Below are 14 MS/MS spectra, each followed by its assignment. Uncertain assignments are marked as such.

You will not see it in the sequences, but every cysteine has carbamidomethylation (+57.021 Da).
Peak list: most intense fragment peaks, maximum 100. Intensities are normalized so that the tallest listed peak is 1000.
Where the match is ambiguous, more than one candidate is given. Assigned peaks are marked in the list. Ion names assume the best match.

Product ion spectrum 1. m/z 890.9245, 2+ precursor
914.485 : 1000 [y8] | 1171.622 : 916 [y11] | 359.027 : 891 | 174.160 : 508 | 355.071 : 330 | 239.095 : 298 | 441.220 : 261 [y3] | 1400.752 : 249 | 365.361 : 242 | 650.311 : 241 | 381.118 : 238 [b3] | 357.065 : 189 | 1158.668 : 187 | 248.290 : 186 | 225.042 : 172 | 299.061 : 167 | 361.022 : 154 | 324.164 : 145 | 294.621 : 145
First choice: YGCTGAGSIGGLFVHER, probability 90%
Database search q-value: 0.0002; Species: Caenorhabditis elegans

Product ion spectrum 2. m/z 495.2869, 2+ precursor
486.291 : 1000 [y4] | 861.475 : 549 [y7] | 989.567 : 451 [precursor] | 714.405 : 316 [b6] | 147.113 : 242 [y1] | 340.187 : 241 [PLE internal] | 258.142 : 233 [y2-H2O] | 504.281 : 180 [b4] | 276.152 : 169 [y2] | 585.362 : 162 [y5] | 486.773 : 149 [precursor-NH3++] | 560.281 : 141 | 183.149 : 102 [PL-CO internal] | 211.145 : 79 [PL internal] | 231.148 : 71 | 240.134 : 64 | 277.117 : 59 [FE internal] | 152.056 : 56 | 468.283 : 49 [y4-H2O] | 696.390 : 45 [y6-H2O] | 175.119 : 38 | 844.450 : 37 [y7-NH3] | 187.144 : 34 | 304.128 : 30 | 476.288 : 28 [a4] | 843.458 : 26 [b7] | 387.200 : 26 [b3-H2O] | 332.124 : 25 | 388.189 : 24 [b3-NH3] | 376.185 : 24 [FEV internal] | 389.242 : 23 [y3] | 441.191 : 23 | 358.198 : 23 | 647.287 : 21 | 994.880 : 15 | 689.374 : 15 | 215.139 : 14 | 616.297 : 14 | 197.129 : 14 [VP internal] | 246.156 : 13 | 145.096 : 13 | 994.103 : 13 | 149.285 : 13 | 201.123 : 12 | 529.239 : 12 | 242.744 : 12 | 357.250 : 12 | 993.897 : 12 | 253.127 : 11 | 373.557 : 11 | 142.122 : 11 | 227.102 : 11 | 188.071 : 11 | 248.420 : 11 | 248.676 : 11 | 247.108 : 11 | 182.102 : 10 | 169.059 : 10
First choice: KFEVPLEK, probability 99%
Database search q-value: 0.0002; Species: Caenorhabditis elegans

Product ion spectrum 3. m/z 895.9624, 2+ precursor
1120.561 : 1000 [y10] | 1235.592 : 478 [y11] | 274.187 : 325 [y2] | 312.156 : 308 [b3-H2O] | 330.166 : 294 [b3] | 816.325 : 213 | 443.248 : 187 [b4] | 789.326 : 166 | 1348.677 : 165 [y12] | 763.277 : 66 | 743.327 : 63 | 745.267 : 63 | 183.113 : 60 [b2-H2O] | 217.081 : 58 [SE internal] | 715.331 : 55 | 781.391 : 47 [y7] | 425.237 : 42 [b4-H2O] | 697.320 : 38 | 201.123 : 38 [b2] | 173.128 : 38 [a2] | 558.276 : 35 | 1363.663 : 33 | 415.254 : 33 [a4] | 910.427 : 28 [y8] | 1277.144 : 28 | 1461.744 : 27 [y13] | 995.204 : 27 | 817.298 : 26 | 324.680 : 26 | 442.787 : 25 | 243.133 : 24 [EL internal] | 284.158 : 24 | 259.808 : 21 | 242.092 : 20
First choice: ISELLDPLESAYADVR, probability 98%
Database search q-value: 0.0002; Species: Caenorhabditis elegans

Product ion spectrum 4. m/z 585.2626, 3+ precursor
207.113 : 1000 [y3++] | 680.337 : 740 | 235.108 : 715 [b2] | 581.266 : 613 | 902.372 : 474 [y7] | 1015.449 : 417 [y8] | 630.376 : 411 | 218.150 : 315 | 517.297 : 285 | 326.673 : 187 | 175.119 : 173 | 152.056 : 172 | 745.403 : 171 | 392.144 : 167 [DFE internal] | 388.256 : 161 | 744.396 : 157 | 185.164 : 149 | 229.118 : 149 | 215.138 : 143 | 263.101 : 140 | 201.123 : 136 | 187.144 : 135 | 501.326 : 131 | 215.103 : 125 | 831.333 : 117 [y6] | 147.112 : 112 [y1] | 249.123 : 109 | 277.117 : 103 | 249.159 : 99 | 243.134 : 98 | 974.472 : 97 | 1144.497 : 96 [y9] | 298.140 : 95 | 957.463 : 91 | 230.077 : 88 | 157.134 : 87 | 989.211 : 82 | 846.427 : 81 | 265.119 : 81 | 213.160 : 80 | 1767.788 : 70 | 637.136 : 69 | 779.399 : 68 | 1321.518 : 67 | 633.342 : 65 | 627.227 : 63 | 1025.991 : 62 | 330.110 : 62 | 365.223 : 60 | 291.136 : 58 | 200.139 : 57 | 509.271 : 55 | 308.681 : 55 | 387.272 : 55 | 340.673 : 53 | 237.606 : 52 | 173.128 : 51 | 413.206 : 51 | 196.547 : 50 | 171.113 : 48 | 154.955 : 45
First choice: AYIDFEIACEEHEK, probability 99%
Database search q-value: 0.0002; Species: Caenorhabditis elegans

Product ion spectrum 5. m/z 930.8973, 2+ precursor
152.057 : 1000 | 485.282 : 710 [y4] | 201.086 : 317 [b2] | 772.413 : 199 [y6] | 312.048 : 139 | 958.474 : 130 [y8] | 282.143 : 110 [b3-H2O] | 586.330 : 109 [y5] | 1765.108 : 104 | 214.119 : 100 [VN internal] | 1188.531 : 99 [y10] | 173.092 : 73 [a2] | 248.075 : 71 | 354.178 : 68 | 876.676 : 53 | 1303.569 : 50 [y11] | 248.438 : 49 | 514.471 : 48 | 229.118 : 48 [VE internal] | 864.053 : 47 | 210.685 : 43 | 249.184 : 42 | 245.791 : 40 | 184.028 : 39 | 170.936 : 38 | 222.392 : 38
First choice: EAVEEDDDADWTPVNR, probability 90%
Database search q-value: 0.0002; Species: Caenorhabditis elegans

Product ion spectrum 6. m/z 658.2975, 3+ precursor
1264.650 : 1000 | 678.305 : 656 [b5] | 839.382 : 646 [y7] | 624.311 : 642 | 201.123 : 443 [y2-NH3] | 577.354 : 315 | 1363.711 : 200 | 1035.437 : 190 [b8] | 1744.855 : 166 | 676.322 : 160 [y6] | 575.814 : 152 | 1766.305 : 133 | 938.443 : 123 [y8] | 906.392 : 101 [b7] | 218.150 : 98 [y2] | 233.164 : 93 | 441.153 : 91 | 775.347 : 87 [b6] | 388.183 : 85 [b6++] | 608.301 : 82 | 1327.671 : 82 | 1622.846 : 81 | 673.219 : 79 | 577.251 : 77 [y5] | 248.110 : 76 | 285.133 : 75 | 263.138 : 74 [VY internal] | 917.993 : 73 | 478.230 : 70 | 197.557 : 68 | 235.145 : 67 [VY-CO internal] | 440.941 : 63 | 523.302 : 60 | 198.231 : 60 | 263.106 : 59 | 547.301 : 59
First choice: RFMQDPMEVYVDDEAK, probability 99%
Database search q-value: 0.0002; Species: Caenorhabditis elegans

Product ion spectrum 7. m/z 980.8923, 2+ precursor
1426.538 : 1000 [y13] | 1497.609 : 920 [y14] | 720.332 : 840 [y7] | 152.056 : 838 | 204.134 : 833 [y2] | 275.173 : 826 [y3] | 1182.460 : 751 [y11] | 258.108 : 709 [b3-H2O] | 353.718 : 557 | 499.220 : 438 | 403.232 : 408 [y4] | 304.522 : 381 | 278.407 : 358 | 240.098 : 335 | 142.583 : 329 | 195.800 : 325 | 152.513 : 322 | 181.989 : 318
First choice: STSSTADEDDTMGMEQAGK, probability 90%
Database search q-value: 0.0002; Species: Caenorhabditis elegans

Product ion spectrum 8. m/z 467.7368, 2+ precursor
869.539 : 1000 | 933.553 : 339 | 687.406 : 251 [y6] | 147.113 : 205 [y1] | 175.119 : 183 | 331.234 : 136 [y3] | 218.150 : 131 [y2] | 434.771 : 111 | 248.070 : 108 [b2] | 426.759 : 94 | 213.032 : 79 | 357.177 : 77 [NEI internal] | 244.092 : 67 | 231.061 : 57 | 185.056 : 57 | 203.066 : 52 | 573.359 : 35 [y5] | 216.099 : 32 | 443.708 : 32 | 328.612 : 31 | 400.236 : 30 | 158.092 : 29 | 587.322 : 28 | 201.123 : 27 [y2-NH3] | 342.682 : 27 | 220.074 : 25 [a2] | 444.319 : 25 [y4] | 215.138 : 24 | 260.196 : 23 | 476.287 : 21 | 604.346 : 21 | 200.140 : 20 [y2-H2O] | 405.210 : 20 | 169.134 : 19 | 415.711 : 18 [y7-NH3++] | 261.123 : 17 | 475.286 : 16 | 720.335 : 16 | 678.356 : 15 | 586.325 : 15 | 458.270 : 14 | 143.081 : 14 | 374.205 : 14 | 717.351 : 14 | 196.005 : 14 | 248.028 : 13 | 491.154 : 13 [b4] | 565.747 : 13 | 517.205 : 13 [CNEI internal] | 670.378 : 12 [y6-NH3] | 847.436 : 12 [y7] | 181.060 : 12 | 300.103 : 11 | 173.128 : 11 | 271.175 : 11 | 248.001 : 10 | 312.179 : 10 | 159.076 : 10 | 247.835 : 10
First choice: SCNEILAK, probability 99%
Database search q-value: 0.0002; Species: Caenorhabditis elegans

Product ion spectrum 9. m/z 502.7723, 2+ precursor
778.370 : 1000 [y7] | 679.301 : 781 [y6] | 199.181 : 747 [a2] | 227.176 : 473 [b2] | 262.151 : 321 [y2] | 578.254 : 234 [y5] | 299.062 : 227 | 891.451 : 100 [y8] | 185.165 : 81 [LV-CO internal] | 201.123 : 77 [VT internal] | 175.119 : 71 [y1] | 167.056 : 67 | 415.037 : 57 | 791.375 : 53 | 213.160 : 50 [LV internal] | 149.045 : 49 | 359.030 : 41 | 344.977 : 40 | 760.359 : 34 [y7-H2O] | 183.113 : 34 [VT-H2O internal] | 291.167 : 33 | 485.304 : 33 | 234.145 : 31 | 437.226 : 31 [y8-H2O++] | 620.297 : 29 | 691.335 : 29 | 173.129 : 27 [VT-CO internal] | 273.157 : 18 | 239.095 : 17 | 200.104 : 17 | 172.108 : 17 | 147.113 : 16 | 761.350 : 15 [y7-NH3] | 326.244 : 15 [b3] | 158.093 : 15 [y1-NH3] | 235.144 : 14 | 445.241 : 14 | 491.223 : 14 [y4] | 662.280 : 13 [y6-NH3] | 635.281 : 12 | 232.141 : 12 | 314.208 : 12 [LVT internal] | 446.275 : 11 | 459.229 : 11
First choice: LLVTSNDSR, probability 99%
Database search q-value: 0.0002; Species: Caenorhabditis elegans

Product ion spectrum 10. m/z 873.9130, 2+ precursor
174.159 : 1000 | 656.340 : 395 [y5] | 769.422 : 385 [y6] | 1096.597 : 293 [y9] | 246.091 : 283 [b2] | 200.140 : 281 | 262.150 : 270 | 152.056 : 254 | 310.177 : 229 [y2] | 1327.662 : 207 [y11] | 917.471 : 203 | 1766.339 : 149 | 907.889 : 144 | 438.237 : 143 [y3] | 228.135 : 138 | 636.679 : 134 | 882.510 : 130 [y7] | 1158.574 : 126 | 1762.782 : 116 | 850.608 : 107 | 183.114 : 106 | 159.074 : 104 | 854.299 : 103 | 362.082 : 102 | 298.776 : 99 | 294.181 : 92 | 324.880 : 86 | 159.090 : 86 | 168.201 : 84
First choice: MNSSCADVLLFAQYK, probability 99%
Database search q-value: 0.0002; Species: Caenorhabditis elegans

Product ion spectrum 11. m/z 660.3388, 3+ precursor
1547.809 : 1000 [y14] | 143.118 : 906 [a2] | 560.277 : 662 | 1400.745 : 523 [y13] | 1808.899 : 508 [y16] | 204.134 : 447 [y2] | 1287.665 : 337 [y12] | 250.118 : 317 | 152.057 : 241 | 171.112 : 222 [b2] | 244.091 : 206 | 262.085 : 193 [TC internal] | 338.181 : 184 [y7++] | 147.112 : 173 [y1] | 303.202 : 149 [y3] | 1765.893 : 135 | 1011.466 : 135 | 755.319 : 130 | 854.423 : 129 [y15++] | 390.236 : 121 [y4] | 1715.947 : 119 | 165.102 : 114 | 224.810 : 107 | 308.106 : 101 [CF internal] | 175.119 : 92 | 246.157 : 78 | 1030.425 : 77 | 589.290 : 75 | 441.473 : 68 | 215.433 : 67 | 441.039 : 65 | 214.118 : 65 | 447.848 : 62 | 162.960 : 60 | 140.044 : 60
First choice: GITCFLVDRNQEGVSVGK, probability 99%
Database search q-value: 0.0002; Species: Caenorhabditis elegans

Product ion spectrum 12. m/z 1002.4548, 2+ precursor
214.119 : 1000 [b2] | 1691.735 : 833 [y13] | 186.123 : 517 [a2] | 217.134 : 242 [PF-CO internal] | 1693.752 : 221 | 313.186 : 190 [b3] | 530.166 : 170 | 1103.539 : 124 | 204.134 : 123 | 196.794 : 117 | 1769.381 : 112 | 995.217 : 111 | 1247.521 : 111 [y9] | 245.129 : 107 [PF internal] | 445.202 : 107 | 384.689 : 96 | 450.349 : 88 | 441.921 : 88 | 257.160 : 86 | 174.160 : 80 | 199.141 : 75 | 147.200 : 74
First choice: NVVPFEASEFFECCIR, probability 60%

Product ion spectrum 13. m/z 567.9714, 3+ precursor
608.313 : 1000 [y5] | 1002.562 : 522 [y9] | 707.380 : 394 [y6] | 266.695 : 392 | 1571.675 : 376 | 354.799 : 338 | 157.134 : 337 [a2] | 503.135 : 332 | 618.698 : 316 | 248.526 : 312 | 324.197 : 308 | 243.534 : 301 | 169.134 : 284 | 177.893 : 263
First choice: ALESPMAPVVVFATNR, probability 60%

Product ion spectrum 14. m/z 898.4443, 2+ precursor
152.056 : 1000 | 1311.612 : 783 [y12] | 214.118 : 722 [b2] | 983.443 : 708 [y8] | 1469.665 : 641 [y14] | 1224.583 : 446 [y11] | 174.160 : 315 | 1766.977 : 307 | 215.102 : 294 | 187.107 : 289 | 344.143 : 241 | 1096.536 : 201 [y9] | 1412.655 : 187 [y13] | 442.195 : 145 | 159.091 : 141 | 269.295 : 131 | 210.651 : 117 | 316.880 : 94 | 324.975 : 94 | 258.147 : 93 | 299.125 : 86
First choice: VNLGTSGALTEDTNTFR, probability 90%
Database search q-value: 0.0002; Species: Caenorhabditis elegans

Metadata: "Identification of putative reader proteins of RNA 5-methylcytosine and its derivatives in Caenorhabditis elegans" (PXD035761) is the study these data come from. The sample is from Caenorhabditis elegans. Protein cleavage by trypsin. Measurements were performed with Q Exactive as the instrument. Processing: isotope clusters collapsed and converted to charge 1; other peaks left as measured.